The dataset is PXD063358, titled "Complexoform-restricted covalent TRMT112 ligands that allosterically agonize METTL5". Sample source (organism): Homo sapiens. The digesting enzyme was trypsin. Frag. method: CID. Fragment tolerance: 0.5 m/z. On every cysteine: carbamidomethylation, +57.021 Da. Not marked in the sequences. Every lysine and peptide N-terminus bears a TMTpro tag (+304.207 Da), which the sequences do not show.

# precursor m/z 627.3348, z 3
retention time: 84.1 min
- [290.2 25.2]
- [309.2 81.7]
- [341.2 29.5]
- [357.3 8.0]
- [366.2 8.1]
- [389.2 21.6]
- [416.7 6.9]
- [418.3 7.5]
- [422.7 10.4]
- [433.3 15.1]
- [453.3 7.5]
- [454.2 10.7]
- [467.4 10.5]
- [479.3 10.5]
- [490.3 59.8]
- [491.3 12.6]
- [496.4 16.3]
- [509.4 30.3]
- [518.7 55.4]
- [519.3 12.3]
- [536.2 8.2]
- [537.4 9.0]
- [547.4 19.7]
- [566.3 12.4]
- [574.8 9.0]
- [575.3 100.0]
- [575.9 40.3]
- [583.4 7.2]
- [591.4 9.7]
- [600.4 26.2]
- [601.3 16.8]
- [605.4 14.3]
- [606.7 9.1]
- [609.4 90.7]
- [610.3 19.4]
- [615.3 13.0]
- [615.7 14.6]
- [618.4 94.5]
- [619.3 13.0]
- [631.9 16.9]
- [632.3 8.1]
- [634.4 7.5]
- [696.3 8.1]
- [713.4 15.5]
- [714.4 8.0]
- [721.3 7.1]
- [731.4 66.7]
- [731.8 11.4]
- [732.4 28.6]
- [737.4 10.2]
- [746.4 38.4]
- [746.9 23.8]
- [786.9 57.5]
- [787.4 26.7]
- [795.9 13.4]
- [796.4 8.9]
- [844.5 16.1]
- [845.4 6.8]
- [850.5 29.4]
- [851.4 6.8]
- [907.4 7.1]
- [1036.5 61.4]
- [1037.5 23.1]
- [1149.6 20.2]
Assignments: 290.2 y2 +DR | 389.2 y3 +V | 490.3 y4 +T | 618.4 y5 +Q | 731.4 y6 +I | 366.2 y6++ | 844.5 y7 +I | 422.7 y7++ | 731.8 y13++ | 418.3 b1 +L | 547.4 b2 +E | 634.4 b3 +S | 721.3 b4 +S | 850.5 b5 +E | 907.4 b6 +G | 1036.5 b7 +E | 518.7 b7++ | 1149.6 b8 +I | 575.3 b8++ | 631.9 b9++ +I | 696.3 b10++ +Q | 746.4 b11++ +T | 795.9 b12++ +V | 600.4 y5-H2O | 713.4 y6-H2O | 566.3 b8-H2O++ | 737.4 b11-H2O++ | 786.9 b12-H2O++ | 491.3 y4 iso1 | 619.3 y5 iso1 | 845.4 y7 iso1 | 851.4 b5 iso1 | 1037.5 b7 iso1
Leading candidate: LESSEGEIIQTVDR
Estimated probability: 99%
Other contenders: nothing close
Error: -1.8 ppm
Bond coverage: 12 of 13
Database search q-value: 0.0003
Species: Homo sapiens
Neutral mass: 1878.983 Da
Order taken from the database: D13-R14